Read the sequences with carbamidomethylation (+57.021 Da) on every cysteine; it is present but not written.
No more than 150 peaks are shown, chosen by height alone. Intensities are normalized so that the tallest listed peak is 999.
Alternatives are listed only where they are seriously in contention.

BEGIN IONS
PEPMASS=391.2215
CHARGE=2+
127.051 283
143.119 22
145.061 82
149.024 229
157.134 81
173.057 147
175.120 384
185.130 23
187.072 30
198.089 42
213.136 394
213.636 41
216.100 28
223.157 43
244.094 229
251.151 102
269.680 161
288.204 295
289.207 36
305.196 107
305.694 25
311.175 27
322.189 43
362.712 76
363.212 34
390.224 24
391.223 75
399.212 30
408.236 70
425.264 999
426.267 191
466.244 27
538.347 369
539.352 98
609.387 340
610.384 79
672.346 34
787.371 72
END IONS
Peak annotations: 175.120 (y1), 288.204 (y2), 425.264 (y3), 538.347 (y4), 269.680 (y4(2+)), 609.387 (y5), 305.196 (y5(2+)), 362.712 (y6(2+)), 173.057 (b2), 244.094 (b3), 408.236 (y3-NH3), 145.061 (a2), 216.100 (a3), 391.223 (p(2+)), 157.134 (AL-CO internal), 185.130 (AL internal), 187.072 (DA internal), 223.157 (LH-CO internal), 251.151 (LH internal), 322.189 (ALH internal), 289.207 (y2 13C), 363.212 (y6(2+) 13C), 426.267 (y3 13C), 539.352 (y4 13C)
Candidate: GDALHIR
Est. probability: 99%
PTMs: none
Monoisotopic mass: 780.4242 Da
Mass error: +5.4 ppm
Matched intensity: 75%
Backbone bonds with an ion: 6 of 6
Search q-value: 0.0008
Order taken from the database: none

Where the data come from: The origin of the sample is Arabidopsis thaliana. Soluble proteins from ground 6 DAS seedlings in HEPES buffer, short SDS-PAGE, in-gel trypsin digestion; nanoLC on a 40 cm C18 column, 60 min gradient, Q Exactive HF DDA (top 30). Sample conditions: strain: Col-0; genotype: wild type; material: seedlings (cotyledons); treatment: none (no lincomycin); time: 6 days after sowing; extract: soluble protein fraction. Proteins were digested with trypsin.